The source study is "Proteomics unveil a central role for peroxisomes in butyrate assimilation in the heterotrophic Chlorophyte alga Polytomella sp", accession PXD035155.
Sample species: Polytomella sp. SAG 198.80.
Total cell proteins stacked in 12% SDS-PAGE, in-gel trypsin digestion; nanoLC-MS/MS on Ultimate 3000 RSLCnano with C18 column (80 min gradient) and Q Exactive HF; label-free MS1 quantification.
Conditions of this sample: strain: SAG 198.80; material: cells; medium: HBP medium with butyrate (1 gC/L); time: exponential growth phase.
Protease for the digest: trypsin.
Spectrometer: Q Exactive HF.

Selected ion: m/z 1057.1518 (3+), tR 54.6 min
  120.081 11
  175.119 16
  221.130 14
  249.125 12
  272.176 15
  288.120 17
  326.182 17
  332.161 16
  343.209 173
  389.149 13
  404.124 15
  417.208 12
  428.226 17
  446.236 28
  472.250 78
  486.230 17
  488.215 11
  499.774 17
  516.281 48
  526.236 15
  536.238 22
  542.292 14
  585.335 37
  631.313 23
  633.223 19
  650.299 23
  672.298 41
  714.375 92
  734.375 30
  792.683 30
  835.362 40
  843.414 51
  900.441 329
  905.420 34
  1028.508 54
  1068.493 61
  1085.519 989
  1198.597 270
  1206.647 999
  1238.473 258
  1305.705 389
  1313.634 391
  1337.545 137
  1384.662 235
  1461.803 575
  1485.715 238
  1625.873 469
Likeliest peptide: WLQDEYNC(cam)EVVTFTADLGQGEELEPAR, probability 99%
PTMs: carbamidomethylation on C8 | Formula: C138H205N35O49S | Calculated mass: 3168.4346 Da | Error: -0.3 ppm | Intensity explained: 57% | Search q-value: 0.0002 | Source protein: argininosuccinate synthase (PPAR00522_LOCUS6991, A0A7S0YDN8) | Measured neutral mass: 3168.434 Da | Order taken from the database: W1-Q3, D4-E5, N7-E9, V11-F13, P25-A26
Labelled peaks: y1+ 175.119; y3+ 343.209; y4+ 472.250; y5+ 585.335; y6+ 714.375; y7+ 843.414; y8+ 900.441; y9+ 1028.508; y10+ 1085.519; y11+ 1198.597; y12+ 1313.634; y13+ 1384.662; y14+ 1485.715; b3+ 428.226; b5+ 672.298; b6+ 835.362; b9+ 1238.473; b10+ 1337.545; y3-NH3+ 326.182; y10-NH3+ 1068.493; a2+ 272.176; int(TF-CO) 221.130; int(TF) 249.125; int(TAD) 288.120; int(C(cam)EV) 389.149; int(NC(cam)E) 404.124; int(C(cam)EVV) 488.215; immonium F 120.081